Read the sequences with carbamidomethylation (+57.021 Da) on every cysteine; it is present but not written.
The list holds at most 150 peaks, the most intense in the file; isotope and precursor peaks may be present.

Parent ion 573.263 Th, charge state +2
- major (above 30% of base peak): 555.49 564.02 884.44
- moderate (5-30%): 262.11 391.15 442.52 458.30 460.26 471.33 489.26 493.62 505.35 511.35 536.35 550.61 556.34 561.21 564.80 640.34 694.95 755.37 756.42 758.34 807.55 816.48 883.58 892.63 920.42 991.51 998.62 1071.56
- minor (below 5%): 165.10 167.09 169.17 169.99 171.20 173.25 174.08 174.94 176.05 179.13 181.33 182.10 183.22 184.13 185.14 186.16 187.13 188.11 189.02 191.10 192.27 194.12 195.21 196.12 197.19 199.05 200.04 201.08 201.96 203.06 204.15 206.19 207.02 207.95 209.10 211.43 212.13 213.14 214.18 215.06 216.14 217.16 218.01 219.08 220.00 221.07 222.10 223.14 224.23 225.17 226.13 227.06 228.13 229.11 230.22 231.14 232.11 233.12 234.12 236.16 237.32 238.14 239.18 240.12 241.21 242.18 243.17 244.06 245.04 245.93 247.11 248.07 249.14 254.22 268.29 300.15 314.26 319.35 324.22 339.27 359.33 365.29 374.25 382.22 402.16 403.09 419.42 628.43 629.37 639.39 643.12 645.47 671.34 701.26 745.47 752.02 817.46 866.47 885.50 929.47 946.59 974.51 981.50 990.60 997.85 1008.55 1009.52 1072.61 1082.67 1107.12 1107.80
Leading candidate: FNEDEENLK[Label:13C(6)15N(2)]
Match confidence: 99%
Mods: a heavy SILAC label on K9
Share of listed intensity explained: 42%
Bonds covered: 8 of 8
Protein match: ATP-dependent Clp protease ATP-binding subunit ClpX (clpX, A6QHK8)
Residues: 4-12
Taxon: Staphylococcus aureus
Order taken from the database: none
Matched peaks: a2 at 234.12, b2-NH3 at 245.04, b2 at 262.11, y2 at 268.29, y3-NH3 at 365.29, b3-NH3 at 374.25, y3 at 382.22, b3 at 391.15, b4-NH3 at 489.26, y4 at 511.35, precursor-H2O 2+ at 564.02, y5 at 640.34, y6 at 755.37, y6 isotope at 756.42, y7-H2O at 866.47, y7 at 884.44, y7 isotope at 885.50, y8-NH3 at 981.50, b8 at 991.51, y8 at 998.62

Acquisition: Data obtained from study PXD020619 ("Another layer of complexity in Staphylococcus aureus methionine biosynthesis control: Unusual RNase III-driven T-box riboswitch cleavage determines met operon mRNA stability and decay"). Source species: Staphylococcus aureus subsp. aureus str. Newman. Recorded for this sample: strain: Newman; material: cells; medium: chemically defined medium without methionine; treatment: methionine addition after methionine deprivation; dose: 10 mM methionine. Proteins were proteolysed with trypsin. Fragment masses are of low resolution, good to about 0.5 m/z.